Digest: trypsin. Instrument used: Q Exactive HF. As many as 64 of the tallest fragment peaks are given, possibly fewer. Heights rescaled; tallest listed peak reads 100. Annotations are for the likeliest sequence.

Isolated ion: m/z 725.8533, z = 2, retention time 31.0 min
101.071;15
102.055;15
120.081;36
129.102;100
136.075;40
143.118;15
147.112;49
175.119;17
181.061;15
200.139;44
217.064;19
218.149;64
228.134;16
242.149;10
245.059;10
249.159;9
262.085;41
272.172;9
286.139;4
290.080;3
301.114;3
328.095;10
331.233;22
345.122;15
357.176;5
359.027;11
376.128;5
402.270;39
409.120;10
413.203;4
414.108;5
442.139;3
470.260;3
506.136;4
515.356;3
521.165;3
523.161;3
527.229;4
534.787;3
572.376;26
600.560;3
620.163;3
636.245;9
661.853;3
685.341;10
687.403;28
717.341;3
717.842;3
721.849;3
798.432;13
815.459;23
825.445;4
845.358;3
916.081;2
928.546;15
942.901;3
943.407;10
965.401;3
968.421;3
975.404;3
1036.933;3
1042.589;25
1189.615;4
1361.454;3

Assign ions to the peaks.
147.112: y1; 218.149: y2; 331.233: y3; 402.270: y4; 515.356: y5; 572.376: y6; 687.403: y7; 815.459: y8; 928.546: y9; 1042.589: y10; 1189.615: y11; 262.085: b2; 409.120: b3; 523.161: b4; 636.245: b5; 129.102: y1-H2O; 200.139: y2-H2O; 798.432: y8-NH3; 245.059: b2-NH3; 345.122: b3-CH4SO; 506.136: b4-NH3; 717.341: precursor-NH3²⁺; 228.134: internal-NL; 242.149: internal-LQ; 286.139: internal-DGI; 301.114: internal-QDG; 357.176: internal-LQD; 376.128: internal-NM(ox)N; 101.071: immonium Q; 717.842: precursor-NH3²⁺ isotope

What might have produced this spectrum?
M(ox)NM(ox)NLQDGIALAK
Reliability: very high, 99%
Lower-ranked matches: none

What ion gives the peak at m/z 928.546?
Ion y9 is the peak at m/z 928.546: the last 9 residues (LQDGIALAK), charge 1+.